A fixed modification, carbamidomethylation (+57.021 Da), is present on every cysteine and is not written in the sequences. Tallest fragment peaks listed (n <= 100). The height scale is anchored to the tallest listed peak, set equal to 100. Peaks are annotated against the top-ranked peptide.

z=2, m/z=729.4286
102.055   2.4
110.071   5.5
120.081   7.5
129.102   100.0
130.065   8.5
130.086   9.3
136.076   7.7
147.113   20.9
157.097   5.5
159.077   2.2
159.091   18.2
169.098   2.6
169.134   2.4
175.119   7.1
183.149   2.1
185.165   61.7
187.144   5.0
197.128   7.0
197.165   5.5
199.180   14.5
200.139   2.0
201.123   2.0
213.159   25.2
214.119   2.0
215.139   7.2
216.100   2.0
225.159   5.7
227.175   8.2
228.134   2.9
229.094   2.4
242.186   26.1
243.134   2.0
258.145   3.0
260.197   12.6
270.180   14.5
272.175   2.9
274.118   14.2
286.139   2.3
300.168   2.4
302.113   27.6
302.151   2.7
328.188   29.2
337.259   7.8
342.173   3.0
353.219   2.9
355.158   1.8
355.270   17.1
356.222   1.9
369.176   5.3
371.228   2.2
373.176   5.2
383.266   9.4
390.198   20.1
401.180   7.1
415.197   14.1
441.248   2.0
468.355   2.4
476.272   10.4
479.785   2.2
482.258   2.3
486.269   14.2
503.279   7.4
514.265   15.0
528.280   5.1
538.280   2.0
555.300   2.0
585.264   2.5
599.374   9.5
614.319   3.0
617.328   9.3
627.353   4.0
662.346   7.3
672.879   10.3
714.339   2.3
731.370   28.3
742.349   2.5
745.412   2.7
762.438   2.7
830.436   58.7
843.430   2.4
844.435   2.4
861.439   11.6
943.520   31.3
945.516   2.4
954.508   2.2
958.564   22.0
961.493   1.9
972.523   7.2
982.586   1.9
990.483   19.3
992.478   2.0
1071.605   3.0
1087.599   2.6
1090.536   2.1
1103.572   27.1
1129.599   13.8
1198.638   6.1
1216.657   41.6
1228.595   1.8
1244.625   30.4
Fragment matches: {"147.113": "y1 +K", "260.197": "y2 +L", "476.272": "y4 +SE", "662.346": "y5 +W", "861.439": "y7 +QA", "990.483": "y8 +E", "1103.572": "y9 +L", "1216.657": "y10 +L", "672.879": "y11²⁺ +K", "242.186": "b2 +LK", "355.270": "b3 +L", "468.355": "b4 +L", "1198.638": "b10", "129.102": "y1-H2O", "130.086": "y1-NH3", "371.228": "y3-H2O", "843.430": "y7-H2O", "225.159": "b2-NH3", "337.259": "b3-H2O", "102.055": "immonium E", "159.091": "immonium W", "844.435": "y7-H2O+i"}
Possible peptides:
1. LKLLEQAWSELK: fairly high
Chemical formula: C68H112N16O19; Precursor mass error: +9.4 ppm; Backbone bonds with an ion: 9 of 11; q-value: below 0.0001; Precursor neutral mass: 1456.843 Da
Probably mixed in: LVDWIVNNINEK (2+, m/z 728.89): b2 213.159, b3 328.188, y3 390.198, y4 503.279, b4 514.265, y5 617.328, b5 627.353, y6 731.370, y7 830.436, y8 943.520, b8 954.508, y9 1129.599, y10 1244.625

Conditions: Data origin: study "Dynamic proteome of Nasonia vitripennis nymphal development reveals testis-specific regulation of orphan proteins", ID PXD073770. The specimen is from Nasonia vitripennis. Enzymatic digestion was performed using trypsin. The instrument was Q Exactive HF.